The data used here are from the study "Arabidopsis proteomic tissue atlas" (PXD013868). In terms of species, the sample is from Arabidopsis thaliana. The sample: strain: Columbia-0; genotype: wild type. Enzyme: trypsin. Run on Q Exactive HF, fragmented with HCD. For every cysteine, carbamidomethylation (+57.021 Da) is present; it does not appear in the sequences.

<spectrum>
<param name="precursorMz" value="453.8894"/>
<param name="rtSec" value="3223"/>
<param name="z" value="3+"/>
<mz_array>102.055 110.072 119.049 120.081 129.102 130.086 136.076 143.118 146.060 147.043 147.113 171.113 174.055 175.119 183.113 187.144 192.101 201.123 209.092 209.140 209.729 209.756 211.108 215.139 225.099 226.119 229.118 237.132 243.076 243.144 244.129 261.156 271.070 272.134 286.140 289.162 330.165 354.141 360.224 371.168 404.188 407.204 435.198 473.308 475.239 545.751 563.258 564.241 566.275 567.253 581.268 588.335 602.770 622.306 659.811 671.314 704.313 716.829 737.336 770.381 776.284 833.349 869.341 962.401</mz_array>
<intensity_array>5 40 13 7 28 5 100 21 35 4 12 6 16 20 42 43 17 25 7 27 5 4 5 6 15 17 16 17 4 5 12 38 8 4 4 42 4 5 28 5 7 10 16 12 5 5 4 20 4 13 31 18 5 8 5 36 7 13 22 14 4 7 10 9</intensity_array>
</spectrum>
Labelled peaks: y(1) +K 147.11, y(2) +N 261.16, y(3) +V 360.22, y(4) +L 473.31, y(5) +D 588.34, y(9)^2 566.28, b(2) +EV 229.12, y(1)-H2O 129.10, y(1)-NH3 130.09, y(2)-H2O 243.14, y(2)-NH3 244.13, b(2)-H2O 211.11, b(4)-H2O 435.20, b(5)-H2O 564.24, b(7)-H2O 869.34, a(1) 102.06, a(2) 201.12, int. SHE 354.14, immonium H 110.07
Peptide: EVSHEW(+3.99)DLVNK
Match confidence: 90%
PTMs: oxidation to kynurenine on W6
Molecular formula: C59H90N16O21
Monoisotopic mass: 1358.6466 Da
Precursor mass error: -0.2 ppm
Backbone bonds with an ion: 6 of 10
Observed mass: 1358.646 Da
Order not fixed by the main ion series: E1-V2, S3-W6